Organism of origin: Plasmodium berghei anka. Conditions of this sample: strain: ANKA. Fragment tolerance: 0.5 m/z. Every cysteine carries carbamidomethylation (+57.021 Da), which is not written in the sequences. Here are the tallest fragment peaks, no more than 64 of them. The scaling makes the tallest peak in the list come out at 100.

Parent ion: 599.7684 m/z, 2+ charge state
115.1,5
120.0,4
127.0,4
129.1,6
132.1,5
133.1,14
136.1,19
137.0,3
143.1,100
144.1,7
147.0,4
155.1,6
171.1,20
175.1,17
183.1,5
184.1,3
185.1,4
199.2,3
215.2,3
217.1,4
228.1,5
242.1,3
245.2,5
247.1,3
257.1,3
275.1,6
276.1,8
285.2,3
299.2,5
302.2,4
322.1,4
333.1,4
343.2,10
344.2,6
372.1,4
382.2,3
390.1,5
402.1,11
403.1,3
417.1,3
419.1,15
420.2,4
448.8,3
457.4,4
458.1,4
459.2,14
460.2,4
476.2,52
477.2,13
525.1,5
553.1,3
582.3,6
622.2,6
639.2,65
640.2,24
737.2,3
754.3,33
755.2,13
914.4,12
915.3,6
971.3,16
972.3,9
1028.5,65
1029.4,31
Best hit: GLGGCDYGPFR
ID confidence: very high
Modifications: only the fixed ones; Molecular formula: C52H75N15O16S; Monoisotopic mass: 1197.5237 Da; Error: -1.2 ppm; Intensity explained: 78%; Residues the ladder does not order: G1-L2
Peak annotations: 143.1 is a2, 1028.5 is y9, 639.2 is y5, 476.2 is y4, 754.3 is y6, 1029.4 is y9 M+1, 640.2 is y5 M+1, 171.1 is b2, 136.1 is Y immonium, 175.1 is y1, 971.3 is y8, 419.1 is y3, 459.2 is y4-NH3, 477.2 is y4 M+1, 755.2 is y6 M+1, 914.4 is y7, 402.1 is y3-NH3, 972.3 is y8 M+1, 915.3 is y7 M+1, 622.2 is y5-NH3, 228.1 is b3, 420.2 is y3 M+1, 460.2 is y4-NH3 M+1, 120.0 is F immonium, 322.1 is y2, 403.1 is y3-NH3 M+1, 285.2 is b4, 257.1 is a4, 417.1 is a5, 737.2 is y6-NH3